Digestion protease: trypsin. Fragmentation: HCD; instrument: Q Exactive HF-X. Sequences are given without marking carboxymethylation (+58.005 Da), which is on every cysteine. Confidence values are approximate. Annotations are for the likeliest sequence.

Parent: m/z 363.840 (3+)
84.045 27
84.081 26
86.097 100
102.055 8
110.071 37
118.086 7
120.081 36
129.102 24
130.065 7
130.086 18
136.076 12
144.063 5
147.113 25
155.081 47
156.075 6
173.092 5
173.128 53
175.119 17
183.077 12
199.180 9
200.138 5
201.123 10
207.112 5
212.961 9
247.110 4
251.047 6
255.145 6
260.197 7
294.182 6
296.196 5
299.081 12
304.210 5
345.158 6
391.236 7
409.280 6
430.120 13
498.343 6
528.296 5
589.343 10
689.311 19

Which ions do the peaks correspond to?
{"86.097": "imm(L/I)", "110.071": "imm(H)", "84.045": "imm(E-H2O)", "84.081": "imm(K-NH3)", "147.113": "y1", "129.102": "y1-H2O", "689.311": "y5", "130.086": "y1-NH3", "430.120": "internal-CHM", "183.077": "b2-H2O", "102.055": "a1", "391.236": "y3", "260.197": "y2", "345.158": "y5++", "528.296": "y4", "173.092": "a2"}

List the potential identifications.
1) EASICHMLK - 0.99

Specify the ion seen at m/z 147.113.
m/z 147.113 is due to y1, that is, the last residue (K), charge 1+.

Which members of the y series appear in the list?
y1, y2, y3, y4 and y5.